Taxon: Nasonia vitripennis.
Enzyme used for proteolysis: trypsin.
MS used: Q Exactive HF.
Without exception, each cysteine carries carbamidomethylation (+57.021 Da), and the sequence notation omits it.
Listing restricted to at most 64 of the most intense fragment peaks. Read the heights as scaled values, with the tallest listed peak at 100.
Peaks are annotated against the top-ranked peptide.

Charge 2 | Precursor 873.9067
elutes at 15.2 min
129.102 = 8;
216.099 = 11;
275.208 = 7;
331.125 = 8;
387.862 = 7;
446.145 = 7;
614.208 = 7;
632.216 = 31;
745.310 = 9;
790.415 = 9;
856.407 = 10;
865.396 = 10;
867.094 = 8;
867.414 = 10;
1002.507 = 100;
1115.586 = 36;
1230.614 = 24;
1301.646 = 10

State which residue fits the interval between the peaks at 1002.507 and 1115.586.
The spacing comes out at 113.079. That corresponds to leucine or isoleucine (L/I), residue mass 113.084.

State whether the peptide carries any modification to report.
The answer is no.

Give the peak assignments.
y2 +KK: 275.208
y6: 790.415
y8 +PD: 1002.507
y9 +L: 1115.586
y10 +D: 1230.614
y11 +A: 1301.646
b2 +TN: 216.099
b3 +D: 331.125
b4 +D: 446.145
b6 +AD: 632.216
b7 +L: 745.310
y1-H2O: 129.102
b6-H2O: 614.208
prec-NH3++: 865.396

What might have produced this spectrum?
1) TNDDADLPDEEKEKK (confidence 0.99)

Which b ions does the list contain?
b2, b3, b4, b6 and b7.

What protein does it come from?
Hsp90 co-chaperone Cdc37 (A0A7M7QWB7), residues 136 to 150 (other genes whose proteins hold it: 1).

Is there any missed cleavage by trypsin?
Cleavage did not occur after K12 and K14; the total is 2.

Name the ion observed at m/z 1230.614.
The ion y10 gives the peak at m/z 1230.614; it corresponds to the last 10 residues (DLPDEEKEKK), charge 1+.